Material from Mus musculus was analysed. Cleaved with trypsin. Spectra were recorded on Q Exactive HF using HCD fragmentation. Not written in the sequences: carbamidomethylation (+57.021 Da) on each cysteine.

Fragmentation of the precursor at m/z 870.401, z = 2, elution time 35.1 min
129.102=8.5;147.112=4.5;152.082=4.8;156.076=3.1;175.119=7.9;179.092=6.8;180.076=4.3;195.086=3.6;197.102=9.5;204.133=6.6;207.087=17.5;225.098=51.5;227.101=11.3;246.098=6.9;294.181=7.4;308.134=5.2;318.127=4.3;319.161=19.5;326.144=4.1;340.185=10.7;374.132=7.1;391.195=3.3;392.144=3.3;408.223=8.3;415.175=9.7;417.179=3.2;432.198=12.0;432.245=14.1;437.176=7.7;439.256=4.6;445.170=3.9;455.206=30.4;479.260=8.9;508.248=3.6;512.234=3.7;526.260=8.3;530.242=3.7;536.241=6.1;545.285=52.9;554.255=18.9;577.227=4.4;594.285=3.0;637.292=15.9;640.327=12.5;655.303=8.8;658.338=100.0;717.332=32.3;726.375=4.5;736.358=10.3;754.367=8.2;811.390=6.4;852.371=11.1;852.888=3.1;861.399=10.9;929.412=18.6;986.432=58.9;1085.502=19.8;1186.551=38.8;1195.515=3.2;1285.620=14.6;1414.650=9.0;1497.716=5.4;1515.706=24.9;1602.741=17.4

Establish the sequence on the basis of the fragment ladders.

The precursor ion (m/z 870.401, charge 2+) has a neutral mass of 1738.787 Da.

y series, C-terminal end first, starting from the mass of water plus a proton (19.018):
y1 175.119: +156.101 = R
y3 432.198: +257.079 = maybe C(+57.02) + P; order not shown
y4 545.285: +113.087 = L/I
y6 717.332: +172.047 = maybe D + G; order not shown
y8 929.412: +212.080 = maybe D + P; order not shown
y9 986.432: +57.020 = G
y10 1085.502: +99.070 = V
y11 1186.551: +101.049 = T
y12 1285.620: +99.069 = V
y13 1414.650: +129.030 = E
y14 1515.706: +101.056 = T
y15 1602.741: +87.035 = S
Last y ion to MH+: 137.05 = H

b series read N-terminus first; origin at a proton (1.007):
b2 225.098: +224.091 = maybe H + S; order not shown
b3 326.144: +101.046 = T
b5 554.255: +228.111 = maybe D + L/I, or E + V, or M + P; order not shown
b6 655.303: +101.048 = T
b7 754.367: +99.064 = V
b8 811.390: +57.023 = G
b ion 1195.515: +384.125 = residues not identified by this step

Sequence with mass gaps: HSTEVTVG{212.080}{172.047}L{257.079}R. Read L as L or I.

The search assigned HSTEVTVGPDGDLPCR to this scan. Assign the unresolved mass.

PD weighs 212.080, for the gap of 212.080.
GD weighs 172.048, for the gap of 172.047.
PC(+57.02) weighs 257.083, for the gap of 257.079.
Peptide mass: 1738.794 Da (calculated).

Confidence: 0.99
Labelled peaks: 175.119 (y1) | 197.102 (a2) | 207.087 (b2-18) | 225.098 (b2) | 308.134 (b3-18) | 318.127 (int STE) | 326.144 (b3) | 415.175 (y3-17) | 432.198 (y3) | 437.176 (b4-18) | 512.234 (b10^2+) | 526.260 (a5) | 536.241 (b5-18) | 545.285 (y4) | 554.255 (b5) | 637.292 (b6-18) | 655.303 (b6) | 717.332 (y6) | 726.375 (a7) | 736.358 (b7-18) | 754.367 (b7) | 811.390 (b8) | 861.399 (precursor-18^2+) | 929.412 (y8) | 986.432 (y9) | 1085.502 (y10) | 1186.551 (y11) | 1195.515 (b12) | 1285.620 (y12) | 1414.650 (y13) | 1515.706 (y14) | 1602.741 (y15)